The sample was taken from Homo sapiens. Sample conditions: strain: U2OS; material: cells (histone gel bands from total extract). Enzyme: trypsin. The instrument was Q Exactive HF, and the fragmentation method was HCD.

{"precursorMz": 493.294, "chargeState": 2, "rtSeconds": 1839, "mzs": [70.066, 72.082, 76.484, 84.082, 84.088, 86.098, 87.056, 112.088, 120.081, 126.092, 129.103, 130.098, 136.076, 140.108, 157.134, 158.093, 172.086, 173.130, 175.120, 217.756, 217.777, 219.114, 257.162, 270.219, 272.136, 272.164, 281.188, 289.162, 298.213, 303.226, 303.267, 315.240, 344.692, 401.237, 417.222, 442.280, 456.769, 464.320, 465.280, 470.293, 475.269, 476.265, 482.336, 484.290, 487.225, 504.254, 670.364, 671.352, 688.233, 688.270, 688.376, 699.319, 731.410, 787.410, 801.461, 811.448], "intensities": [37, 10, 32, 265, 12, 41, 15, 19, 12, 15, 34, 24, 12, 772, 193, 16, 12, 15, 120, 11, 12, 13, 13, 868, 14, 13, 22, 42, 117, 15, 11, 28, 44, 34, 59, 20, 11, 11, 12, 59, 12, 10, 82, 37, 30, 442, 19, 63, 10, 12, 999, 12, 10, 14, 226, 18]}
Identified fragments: y_1 +R at 175.120; y_2 +N at 289.162; y_3 +Q at 417.222; y_4 +S at 504.254; y_5 +K[Propionyl] at 688.376; y_5 2+ at 344.692; y_6 +I at 801.461; y_6 2+ at 401.237; b_2 +K[Propionyl]I at 298.213; b_3 +K[Propionyl] at 482.336; y_1-NH3 at 158.093; y_2-NH3 at 272.136; y_4-NH3 at 487.225; y_5-H2O at 670.364; y_5-NH3 at 671.352; b_2-NH3 at 281.188; b_3-H2O at 464.320; a_1 at 157.134; a_2 at 270.219; p-H2O 2+ at 484.290; Imm-L/I at 86.098; Imm-N at 87.056; Imm-R-NH3 at 112.088
Candidates, best first:
1. K[Propionyl]IK[Propionyl]SQNR [85%]
Modified residues: propionylation on K1 and propionylation on K3
Formula: C42H76N14O13
Bonds covered: 6 of 6
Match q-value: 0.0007
From protein: Pre-mRNA-splicing factor 38A (PRPF38A, Q8NAV1)
Protein's organism: Homo sapiens
Measured neutral mass: 984.573 Da
Order taken from the database: none